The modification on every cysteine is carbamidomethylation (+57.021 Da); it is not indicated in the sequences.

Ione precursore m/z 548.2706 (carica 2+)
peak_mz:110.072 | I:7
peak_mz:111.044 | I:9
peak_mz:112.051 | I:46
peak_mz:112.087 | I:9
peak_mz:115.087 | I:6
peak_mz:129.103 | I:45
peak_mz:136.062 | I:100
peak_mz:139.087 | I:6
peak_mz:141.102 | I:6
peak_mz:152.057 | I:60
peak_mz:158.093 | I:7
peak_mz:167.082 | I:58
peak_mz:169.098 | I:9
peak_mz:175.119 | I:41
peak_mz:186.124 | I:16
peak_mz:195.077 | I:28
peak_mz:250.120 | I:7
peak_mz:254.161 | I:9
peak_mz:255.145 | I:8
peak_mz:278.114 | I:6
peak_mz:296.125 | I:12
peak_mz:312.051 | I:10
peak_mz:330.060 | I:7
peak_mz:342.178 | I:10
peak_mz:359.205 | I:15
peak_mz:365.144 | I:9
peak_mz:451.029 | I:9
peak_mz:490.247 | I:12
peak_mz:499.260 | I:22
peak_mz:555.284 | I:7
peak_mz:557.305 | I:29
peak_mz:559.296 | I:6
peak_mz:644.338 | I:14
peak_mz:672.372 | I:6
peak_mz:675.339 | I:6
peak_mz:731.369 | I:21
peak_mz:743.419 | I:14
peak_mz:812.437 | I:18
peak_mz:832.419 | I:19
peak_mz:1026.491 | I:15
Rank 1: GKS[+79.9663]ALNAAQR
Probability: 99%
Next best: none
Formula: C41H75N16O17P; Calculated mass: 1094.5234 Da; Intensity explained: 17%; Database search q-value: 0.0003; Organism: Neurospora crassa
Peak annotations: 175.119 y1, 812.437 y8-H3PO4, 186.124 b2, 743.419 y7, 112.087 immonium R-NH3, 169.098 b2-NH3, 255.145 b3-H3PO4, 158.093 y1-NH3, 559.296 y5

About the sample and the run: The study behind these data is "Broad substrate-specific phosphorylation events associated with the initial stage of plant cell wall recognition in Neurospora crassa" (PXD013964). Taxon: Neurospora crassa. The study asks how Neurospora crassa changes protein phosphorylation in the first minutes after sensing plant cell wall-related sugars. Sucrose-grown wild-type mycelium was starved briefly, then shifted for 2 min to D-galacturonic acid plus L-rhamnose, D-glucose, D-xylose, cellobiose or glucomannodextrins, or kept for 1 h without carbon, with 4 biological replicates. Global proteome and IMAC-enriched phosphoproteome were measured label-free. Proteolysis was carried out with trypsin. Instrument of acquisition: Q Exactive.